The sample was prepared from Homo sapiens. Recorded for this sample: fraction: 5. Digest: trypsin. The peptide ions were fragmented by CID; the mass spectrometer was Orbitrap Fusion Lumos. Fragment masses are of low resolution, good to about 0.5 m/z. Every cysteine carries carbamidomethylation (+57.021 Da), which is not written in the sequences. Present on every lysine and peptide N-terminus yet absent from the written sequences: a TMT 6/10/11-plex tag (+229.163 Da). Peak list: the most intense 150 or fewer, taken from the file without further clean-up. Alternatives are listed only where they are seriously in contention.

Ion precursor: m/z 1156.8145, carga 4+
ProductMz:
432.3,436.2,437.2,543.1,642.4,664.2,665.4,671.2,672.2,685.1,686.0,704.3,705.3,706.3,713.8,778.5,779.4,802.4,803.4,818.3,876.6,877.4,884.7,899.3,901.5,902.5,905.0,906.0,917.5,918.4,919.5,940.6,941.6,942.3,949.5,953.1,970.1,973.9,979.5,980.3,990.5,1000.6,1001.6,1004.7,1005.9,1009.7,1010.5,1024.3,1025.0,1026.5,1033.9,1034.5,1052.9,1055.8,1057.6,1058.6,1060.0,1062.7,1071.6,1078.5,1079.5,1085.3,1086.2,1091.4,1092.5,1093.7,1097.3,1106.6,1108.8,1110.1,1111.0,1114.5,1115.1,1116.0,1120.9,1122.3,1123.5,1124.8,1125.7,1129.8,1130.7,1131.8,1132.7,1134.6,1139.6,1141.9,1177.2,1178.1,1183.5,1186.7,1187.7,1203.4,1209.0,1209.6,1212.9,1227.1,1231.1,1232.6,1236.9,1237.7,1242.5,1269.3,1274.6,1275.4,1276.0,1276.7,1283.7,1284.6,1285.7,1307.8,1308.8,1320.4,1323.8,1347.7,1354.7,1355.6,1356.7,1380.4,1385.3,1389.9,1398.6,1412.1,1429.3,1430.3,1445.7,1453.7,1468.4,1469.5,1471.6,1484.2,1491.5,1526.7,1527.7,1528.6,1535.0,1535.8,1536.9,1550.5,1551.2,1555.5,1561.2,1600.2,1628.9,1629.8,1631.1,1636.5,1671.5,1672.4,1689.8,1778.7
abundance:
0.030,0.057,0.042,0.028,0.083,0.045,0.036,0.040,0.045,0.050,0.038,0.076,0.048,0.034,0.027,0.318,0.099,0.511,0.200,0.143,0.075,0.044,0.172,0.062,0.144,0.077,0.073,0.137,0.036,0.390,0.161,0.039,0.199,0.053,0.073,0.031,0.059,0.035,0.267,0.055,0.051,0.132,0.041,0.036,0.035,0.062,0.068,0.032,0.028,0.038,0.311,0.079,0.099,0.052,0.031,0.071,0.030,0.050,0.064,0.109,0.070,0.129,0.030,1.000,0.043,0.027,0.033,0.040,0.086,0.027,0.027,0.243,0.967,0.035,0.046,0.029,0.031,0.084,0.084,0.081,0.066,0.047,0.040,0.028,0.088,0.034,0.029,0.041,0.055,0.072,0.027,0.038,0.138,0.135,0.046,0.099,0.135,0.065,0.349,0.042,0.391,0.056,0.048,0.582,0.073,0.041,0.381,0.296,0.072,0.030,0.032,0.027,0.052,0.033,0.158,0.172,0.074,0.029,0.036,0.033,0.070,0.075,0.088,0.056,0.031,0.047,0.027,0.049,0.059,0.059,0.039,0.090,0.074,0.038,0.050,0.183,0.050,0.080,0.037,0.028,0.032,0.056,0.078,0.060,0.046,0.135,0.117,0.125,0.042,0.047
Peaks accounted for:
- 642.4: y13²⁺
- 704.3: b4
- 778.5: b12²⁺
- 802.4: y8
- 884.7: b14²⁺
- 901.5: y9
- 902.5: y9 13C
- 918.4: b6
- 919.5: b6 13C
- 941.6: b21³⁺
- 979.5: b22³⁺
- 1000.6: y10
- 1001.6: y10 13C
- 1033.9: b23³⁺
- 1052.9: b24³⁺
- 1078.5: b7
- 1079.5: b7 13C
- 1129.8: y11
- 1130.7: y11 13C
- 1186.7: y12
- 1187.7: y12 13C
- 1209.0: b29³⁺
- 1232.6: b9
- 1283.7: y13
- 1284.6: y13 13C
- 1354.7: y14
- 1355.6: b34³⁺
- 1429.3: y25²⁺
- 1526.7: y16
- 1671.5: b26²⁺
- 1689.8: y17
Possible peptides: {"ETEDVDCPGHGEPDVLKDELQLYGDAPGEVVPSGESGLR": "99%"}
Precursor mass error: -0.9 ppm
Cleavages seen: 18 of 38
Protein: Isoform 3 of Transmembrane protein 40 (TMEM40, Q8WWA1-3)
Taxon: Homo sapiens
Residues the ladder does not order: E1-D4, V5-D6, P8-G9, H10-E12, P13-D14, V15-Q21, P32-G34, E35-R39